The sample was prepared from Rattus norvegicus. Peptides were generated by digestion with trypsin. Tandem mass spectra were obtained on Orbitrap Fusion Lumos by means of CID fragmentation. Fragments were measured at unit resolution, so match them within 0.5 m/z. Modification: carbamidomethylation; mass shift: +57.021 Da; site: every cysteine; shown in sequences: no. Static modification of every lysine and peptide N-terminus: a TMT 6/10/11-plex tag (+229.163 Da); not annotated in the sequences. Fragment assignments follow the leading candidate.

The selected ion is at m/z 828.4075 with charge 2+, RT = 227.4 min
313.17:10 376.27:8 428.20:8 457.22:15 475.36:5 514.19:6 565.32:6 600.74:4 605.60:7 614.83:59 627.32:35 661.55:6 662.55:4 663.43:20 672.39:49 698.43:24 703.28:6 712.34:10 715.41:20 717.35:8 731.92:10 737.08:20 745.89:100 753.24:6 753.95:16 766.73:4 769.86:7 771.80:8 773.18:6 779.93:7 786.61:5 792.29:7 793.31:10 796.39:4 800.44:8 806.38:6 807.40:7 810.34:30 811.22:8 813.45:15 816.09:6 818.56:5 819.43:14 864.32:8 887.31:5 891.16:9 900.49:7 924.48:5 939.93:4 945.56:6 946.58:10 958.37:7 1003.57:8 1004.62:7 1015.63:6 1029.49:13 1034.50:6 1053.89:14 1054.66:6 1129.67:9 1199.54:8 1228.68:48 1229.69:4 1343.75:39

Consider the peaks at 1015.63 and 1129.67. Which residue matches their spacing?
For a gap of 114.04, the match is asparagine (N), with residue mass 114.04.

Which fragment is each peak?
mz,ion
313.17,y2
428.20,y3
958.37,y8
1029.49,y9
1199.54,y11
457.22,b3
514.19,b4
627.32,b5
698.43,b6
813.45,b7
900.49,b8
1015.63,b9
1129.67,b10
1228.68,b11
1343.75,b12
819.43,prec-H2O 2+
1229.69,b11 isotope

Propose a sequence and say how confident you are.
AGVGIADSDNVDFF
Reliability: 99%
Not ruled out: none in contention

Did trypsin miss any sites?
No site was missed.

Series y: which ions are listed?
y2, y3, y8, y9 and y11.

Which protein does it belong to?
Lysophosphatidic acid phosphatase type 6 (Acp6, F6Q1U6), residues 224 to 237.

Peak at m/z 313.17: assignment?
The peak at m/z 313.17 is assigned to y2, which represents the last 2 residues (FF), charge 1+.